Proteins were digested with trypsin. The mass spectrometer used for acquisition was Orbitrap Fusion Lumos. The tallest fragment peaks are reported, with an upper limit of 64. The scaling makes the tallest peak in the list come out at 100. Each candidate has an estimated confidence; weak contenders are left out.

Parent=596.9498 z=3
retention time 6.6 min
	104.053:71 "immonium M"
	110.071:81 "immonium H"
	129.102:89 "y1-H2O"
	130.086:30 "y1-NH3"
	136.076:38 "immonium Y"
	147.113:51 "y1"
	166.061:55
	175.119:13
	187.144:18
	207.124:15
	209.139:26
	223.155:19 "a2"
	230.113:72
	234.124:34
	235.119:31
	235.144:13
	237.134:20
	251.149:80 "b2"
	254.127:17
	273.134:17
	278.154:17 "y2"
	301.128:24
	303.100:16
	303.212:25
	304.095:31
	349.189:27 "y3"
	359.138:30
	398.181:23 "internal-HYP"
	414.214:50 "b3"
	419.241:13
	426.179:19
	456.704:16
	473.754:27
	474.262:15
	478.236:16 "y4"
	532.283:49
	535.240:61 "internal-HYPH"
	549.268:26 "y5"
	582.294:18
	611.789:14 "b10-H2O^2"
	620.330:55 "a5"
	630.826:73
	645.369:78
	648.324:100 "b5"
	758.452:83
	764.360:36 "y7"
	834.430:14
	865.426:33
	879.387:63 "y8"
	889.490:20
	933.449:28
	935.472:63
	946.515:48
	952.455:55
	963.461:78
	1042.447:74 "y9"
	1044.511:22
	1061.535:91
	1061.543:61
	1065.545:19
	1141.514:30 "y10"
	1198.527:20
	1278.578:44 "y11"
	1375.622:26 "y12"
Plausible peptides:
1. IHYPHVYDSQAEAMK | 0.99
Modified residues: none
Molecular formula: C80H117N21O24S
Precursor error: -1.4 ppm
Cleavages seen: 12 of 14
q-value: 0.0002